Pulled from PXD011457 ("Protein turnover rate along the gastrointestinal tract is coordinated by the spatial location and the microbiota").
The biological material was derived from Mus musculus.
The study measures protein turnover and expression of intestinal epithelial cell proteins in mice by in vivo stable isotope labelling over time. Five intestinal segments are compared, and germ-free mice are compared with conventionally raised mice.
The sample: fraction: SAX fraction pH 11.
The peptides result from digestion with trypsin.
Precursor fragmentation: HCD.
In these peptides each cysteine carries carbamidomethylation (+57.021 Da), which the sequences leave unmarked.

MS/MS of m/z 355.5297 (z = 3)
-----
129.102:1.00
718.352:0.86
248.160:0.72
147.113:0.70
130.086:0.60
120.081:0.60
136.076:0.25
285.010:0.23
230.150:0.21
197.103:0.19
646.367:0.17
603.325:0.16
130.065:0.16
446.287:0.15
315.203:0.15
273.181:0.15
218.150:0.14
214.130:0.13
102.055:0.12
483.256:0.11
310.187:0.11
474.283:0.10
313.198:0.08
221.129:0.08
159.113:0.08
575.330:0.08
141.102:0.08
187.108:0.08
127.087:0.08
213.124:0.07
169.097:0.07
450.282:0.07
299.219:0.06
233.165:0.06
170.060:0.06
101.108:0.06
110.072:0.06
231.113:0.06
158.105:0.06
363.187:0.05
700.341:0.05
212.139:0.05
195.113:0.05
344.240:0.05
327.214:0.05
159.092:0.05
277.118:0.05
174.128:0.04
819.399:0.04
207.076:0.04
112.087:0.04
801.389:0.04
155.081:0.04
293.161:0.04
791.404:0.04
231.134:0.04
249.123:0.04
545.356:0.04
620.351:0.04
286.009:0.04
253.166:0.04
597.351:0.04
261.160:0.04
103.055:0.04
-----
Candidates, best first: {"VGRLFEDTK": "firm"}
PTMs: none | Theoretical neutral mass: 1063.5662 Da | Explained intensity: 52% | Cleavages seen: 5 of 8 | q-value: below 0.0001 | Source protein: Testin (Tes, P47226) | Observed mass: 1063.567 Da | Stretches of unproven order: G2-R3, L4-E6
Fragment annotation: y1 +K 147.113 | y2 +T 248.160 | y3 +D 363.187 | y8²⁺ 483.256 | b3 +VGR 313.198 | y1-NH3 130.086 | y2-H2O 230.150 | y2-NH3 231.134 | a2 129.102 | internal GR 214.130 | internal LF-CO 233.165 | internal FE-CO 249.123 | internal LF 261.160 | internal FE 277.118 | internal GRL 327.214 | internal GRLF 474.283 | imm. K 101.108 | imm. E 102.055 | imm. R-NH3 112.087 | imm. F 120.081